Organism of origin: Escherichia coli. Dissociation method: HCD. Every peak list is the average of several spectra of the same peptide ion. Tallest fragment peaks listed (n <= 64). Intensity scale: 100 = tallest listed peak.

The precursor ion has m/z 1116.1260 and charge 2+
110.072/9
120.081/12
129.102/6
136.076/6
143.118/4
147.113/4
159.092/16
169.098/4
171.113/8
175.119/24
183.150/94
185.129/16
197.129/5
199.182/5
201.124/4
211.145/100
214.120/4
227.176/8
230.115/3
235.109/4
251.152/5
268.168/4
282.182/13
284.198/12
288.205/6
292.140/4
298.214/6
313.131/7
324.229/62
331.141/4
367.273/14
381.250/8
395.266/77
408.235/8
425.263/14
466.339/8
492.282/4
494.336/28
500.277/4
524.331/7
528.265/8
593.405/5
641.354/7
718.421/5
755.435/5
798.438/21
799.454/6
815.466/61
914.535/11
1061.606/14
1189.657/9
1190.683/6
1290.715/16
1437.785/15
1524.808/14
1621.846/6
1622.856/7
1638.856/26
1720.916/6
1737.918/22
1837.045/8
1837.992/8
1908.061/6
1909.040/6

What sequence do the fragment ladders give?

The precursor has m/z 1116.1260 and charge 2+, which gives a neutral mass of 2230.237 Da.

Reading from the C-terminal end, the y series starts at water plus a proton (19.018):
y1 175.119: +156.101 = R
y2 288.205: +113.086 = L/I
y3 425.263: +137.058 = H
y4 524.331: +99.068 = V
y6 718.421: +194.090 = a mass that would fit G + H, or P + P
y7 815.466: +97.045 = P
y8 914.535: +99.069 = V
y9 1061.606: +147.071 = F
y10 1189.657: +128.051 = Q
y11 1290.715: +101.058 = T
y12 1437.785: +147.070 = F
y13 1524.808: +87.023 = S
y14 1638.856: +114.048 = N
y15 1737.918: +99.062 = V
How far from the last y ion to MH+? 493.33 = residues not identified by this step

We read the b series from the N-terminus, starting from a proton (1.007):
b2 211.145: +210.138 = a mass that would fit L/I + P
b3 324.229: +113.084 = L/I
b4 395.266: +71.037 = A
b5 494.336: +99.070 = V
b6 593.405: +99.069 = V

Together the steps give [gap 210.138]LAVVNSFTQFVP[gap 194.090]VHLR, with each open stretch written as its mass. L is written for L/I.

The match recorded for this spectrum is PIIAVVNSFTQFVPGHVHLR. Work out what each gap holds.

210.138: PI, 210.137 by calculation
194.090: GH, 194.080 by calculation
Peptide mass: 2230.237 Da (calculated).

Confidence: secure, 99%
Peak assignments:
m/z 110.07: imm. H
m/z 120.08: imm. F
m/z 143.12: int(AV-CO)
m/z 171.11: int(AV)
m/z 175.12: y1
m/z 183.15: a2
m/z 185.13: int(IA)
m/z 197.13: int(VP)
m/z 199.18: int(II-CO)
m/z 211.15: b2
m/z 214.12: int(VN)
m/z 227.18: int(II)
m/z 230.12: int(TQ)
m/z 235.11: int(SF)
m/z 251.15: int(HL)
m/z 284.20: int(IAV)
m/z 288.21: y2
m/z 292.14: int(PGH)
m/z 298.21: int(IIA)
m/z 324.23: b3
m/z 367.27: a4
m/z 395.27: b4
m/z 408.24: y3-NH3
m/z 425.26: y3
m/z 466.34: a5
m/z 494.34: b5
m/z 524.33: y4
m/z 528.27: int(PGHVH)
m/z 593.41: b6
m/z 641.35: int(PGHVHL)
m/z 718.42: y6
m/z 798.44: y7-NH3
m/z 799.45: y7-NH3 isotope
m/z 815.47: y7
m/z 914.54: y8
m/z 1061.61: y9
m/z 1189.66: y10
m/z 1290.72: y11
m/z 1437.79: y12
m/z 1524.81: y13
m/z 1621.85: y14-NH3
m/z 1622.86: y14-NH3 isotope
m/z 1638.86: y14
m/z 1720.92: y15-NH3
m/z 1737.92: y15